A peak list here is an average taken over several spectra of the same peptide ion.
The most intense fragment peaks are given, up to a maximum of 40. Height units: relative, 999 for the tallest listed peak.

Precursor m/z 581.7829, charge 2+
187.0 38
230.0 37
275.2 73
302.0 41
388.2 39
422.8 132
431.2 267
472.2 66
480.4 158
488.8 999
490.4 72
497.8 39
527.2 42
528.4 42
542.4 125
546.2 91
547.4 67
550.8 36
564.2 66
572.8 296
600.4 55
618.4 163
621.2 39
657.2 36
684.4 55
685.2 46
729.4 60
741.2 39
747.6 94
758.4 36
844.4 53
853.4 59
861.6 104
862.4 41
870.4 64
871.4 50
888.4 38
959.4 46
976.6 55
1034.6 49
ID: ADDNEETIKK
Posterior probability: 99%
Modifications: none | Matched intensity: 66% | Cleavages seen: 6 of 9
Peak assignments: y8(2+) at 488.8, precursor-H2O(2+) at 572.8, y7(2+) at 431.2, y5 at 618.4, y7 at 861.6, y6 at 747.6, y9(2+) at 546.2, y2 at 275.2, b8-H2O at 870.4, y6-H2O at 729.4, y8 at 976.6, y5-H2O at 600.4, b5-H2O at 527.2, y7+i at 862.4, b3 at 302.0, b8 at 888.4, b2 at 187.0, b6-NH3 at 657.2, b7-NH3 at 758.4

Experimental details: Sample species: Danio rerio. Precursors were fragmented using CID. Fragment m/z values are accurate only to about 0.5.